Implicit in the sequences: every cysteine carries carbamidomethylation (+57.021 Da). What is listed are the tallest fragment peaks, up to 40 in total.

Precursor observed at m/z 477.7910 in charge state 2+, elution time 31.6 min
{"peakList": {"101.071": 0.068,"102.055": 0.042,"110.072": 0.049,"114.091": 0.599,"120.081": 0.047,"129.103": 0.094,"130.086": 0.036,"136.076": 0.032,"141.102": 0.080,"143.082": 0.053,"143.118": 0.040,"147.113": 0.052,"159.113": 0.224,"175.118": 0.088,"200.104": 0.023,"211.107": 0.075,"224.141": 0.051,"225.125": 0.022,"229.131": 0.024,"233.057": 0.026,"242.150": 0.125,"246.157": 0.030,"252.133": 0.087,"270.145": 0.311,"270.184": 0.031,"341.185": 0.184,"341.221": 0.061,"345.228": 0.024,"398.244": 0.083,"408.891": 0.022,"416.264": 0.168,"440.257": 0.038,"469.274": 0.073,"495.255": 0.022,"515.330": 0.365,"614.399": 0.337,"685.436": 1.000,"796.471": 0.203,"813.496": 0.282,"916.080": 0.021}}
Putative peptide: [Acetyl]-VQAVVAVAR
Match probability: 99%
PTMs: acetylation on the N-terminus
Theoretical neutral mass: 953.5658 Da
Precursor error: +1.7 ppm
From protein: Spectrin beta chain, non-erythrocytic 1 (SPTBN1, Q01082)
Position in protein: 478-486
Species: Homo sapiens
Measured neutral mass: 953.567 Da
Residues whose order the peaks leave open: none
Peak annotations: Q immonium 101.071; a1 114.091; y1 175.118; internal QA 200.104; y2-NH3 229.131; a2 242.150; y2 246.157; b2-H2O 252.133; b2 270.145; internal AVV 270.184; b3 341.185; internal AVVA 341.221; y3 345.228; y4 416.264; b4 440.257; p-NH3++ 469.274; y5 515.330; y6 614.399; y7 685.436; y8-NH3 796.471; y8 813.496

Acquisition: organism=Homo sapiens. Proteolysis: trypsin. Fragmentation type: HCD.